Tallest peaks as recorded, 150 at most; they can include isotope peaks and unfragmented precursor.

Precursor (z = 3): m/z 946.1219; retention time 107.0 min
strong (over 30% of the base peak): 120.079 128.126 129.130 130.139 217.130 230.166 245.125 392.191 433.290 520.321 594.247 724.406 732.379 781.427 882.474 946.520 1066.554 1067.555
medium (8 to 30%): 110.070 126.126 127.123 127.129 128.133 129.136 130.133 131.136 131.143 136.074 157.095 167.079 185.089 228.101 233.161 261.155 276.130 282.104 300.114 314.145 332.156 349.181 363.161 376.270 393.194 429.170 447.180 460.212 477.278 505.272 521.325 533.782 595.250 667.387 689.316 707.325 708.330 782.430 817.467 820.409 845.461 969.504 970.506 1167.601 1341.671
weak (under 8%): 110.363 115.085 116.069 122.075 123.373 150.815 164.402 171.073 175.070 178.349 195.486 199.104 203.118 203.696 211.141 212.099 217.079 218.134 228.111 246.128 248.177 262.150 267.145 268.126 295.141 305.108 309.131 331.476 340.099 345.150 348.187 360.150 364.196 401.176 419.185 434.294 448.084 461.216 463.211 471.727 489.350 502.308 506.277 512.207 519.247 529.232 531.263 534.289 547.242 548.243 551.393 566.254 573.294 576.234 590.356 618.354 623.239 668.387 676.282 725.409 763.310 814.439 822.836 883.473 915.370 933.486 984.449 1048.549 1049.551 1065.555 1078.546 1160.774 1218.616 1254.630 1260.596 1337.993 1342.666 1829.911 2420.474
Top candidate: SDPFFILPSFQSESSTPSTGGFSGK(+229.16)
Certainty: firm
Modifications: a TMT 6/10/11-plex tag on K25; Formula: C126[13C]4H191N28[15N]O42; Theoretical neutral mass: 2835.3806 Da; Mass error: -12.9 ppm; Explained intensity: 78%; Cleavages seen: 17 of 24; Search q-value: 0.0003; Source protein: Brefeldin A-inhibited guanine nucleotide-exchange protein 3 (Arfgef3, Q3UGY8); Order not fixed by the main ion series: S1-P3, P8-E13
Peak assignments:
* 376.27 = y1
* 433.29 = y2
* 520.32 = y3
* 667.39 = y4
* 724.41 = y5
* 781.43 = y6
* 882.47 = y7
* 969.50 = y8
* 1066.55 = y9
* 533.78 = y9^2
* 1167.60 = y10
* 1254.63 = y11
* 1341.67 = y12
* 300.11 = b3
* 447.18 = b4
* 594.25 = b5
* 707.33 = b6
* 820.41 = b7
* 502.31 = y3-H2O
* 1048.55 = y9-H2O
* 1260.60 = y22-NH3^2
* 282.10 = b3-H2O
* 429.17 = b4-H2O
* 576.23 = b5-H2O
* 689.32 = b6-H2O
* 175.07 = a2
* 419.19 = a4
* 566.25 = a5
* 157.10 = internal PS-CO
* 167.08 = internal PS-H2O
* 185.09 = internal PS
* 199.10 = internal TP
* 211.14 = internal LP
* 217.08 = internal SE
* 217.13 = internal PF-CO
* 233.16 = internal FI-CO
* 245.13 = internal PF
* 261.16 = internal FI
* 267.15 = internal FF-CO
* 276.13 = internal FQ
* 295.14 = internal FF
* 314.15 = internal PSF-H2O
* 332.16 = internal PSF
* 345.15 = internal SFQ-H2O
* 360.15 = internal DPF
* 363.16 = internal SFQ
* 392.19 = internal PFF
* 460.21 = internal PSFQ
* 505.27 = internal PFFI
* 547.24 = internal PSFQS
* 618.35 = internal PFFIL
* 676.28 = internal PSFQSE
* 120.08 = F immonium
* 230.17 = whole tag
* 126.13 = reporter
* 127.12 = reporter
* 127.13 = reporter
* 128.13 = reporter
* 128.13 = reporter
* 129.13 = reporter
* 129.14 = reporter
* 130.13 = reporter
* 130.14 = reporter
* 131.14 = reporter
* 131.14 = reporter
* 218.13 = internal PF-CO+i
* 246.13 = internal PF+i
* 393.19 = internal PFF+i
* 434.29 = y2+i
* 461.22 = internal PSFQ+i
* 506.28 = internal PFFI+i
* 521.33 = y3+i
* 595.25 = b5+i
* 668.39 = y4+i
* 708.33 = b6+i
* 725.41 = y5+i
* 782.43 = y6+i
* 883.47 = y7+i
* 970.51 = y8+i
* 1049.55 = y9-H2O+i
* 1067.56 = y9+i
* 1342.67 = y12+i

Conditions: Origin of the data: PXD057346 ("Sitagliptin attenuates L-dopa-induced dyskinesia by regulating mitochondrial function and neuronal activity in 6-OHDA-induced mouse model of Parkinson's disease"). In terms of species, the sample is from Mus musculus. Protein digestion was performed with trypsin. The mass spectrometer used was Orbitrap Exploris 240, with HCD as the fragmentation method.